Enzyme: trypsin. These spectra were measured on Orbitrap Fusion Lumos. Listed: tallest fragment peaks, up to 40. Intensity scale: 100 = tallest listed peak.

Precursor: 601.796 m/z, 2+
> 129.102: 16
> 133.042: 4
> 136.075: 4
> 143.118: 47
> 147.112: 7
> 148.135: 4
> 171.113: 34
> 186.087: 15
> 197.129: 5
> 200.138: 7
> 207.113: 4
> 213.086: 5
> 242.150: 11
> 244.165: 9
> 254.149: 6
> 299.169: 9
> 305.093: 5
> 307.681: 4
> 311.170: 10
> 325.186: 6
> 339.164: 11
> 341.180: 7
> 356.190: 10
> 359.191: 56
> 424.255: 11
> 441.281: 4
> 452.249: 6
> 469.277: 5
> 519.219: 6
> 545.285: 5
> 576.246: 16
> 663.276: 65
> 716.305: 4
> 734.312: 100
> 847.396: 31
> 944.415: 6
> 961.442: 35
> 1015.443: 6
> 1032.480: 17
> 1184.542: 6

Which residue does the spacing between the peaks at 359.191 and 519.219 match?
The interval measures 160.028 and matches cysteine (C) with carbamidomethylation, residue mass 160.031.

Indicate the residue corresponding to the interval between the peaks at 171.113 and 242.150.
The residue matching the gap of 71.037 is alanine (A), residue mass 71.037.

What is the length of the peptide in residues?
A total of 12 residues.

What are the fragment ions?
y1+ (147.112); y3+ (359.191); y4+ (519.219); y5+ (576.246); y6+ (663.276); y7+ (734.312); y8+ (847.396); y9+ (961.442); y10+ (1032.480); b2+ (171.113); b3+ (242.150); b4+ (356.190); b5+ (469.277); y1-H2O+ (129.102); y3-H2O+ (341.180); y7-H2O+ (716.305); y9-NH3+ (944.415); y10-NH3+ (1015.443); b4-NH3+ (339.164); b5-NH3+ (452.249); a2+ (143.118); a5+ (441.281); AN internal (186.087); PD internal (213.086); LAN internal (299.169); SGC(cam) internal (305.093); immonium C(cam) (133.042)

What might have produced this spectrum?
GLANLASGC(cam)PDK - almost certain, 99%

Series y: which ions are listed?
y1, y3, y4, y5, y6, y7, y8, y9 and y10.